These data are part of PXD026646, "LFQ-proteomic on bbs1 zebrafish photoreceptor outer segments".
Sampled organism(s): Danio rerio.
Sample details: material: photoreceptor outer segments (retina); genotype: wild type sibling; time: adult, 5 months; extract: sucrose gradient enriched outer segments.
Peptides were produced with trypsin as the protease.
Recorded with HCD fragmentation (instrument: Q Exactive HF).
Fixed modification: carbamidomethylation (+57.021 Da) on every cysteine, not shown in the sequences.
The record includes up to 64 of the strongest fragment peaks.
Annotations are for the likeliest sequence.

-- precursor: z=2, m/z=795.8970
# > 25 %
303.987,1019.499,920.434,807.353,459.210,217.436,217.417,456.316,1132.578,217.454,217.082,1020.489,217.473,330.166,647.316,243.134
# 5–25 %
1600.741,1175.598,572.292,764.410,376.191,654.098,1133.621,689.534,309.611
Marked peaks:
  376.191 y3
  647.316 y5
  807.353 y6
  920.434 y7
  1019.499 y8
  1132.578 y9
  217.082 b2
  330.166 b3
  459.210 b4
  572.292 b5
  243.134 int(EL)
Peptide call: SELEIVLCRDPM(ox)L (secure, 99%)
Mods: oxidation on M12
Chemical formula: C67H115N17O23S2
Precursor mass error: +0.1 ppm
Backbone bonds with an ion: 8 of 12
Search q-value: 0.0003
Protein match: Calretinin (calb2a, Q6PC44)
Protein positions: 259-271
Precursor neutral mass: 1589.779 Da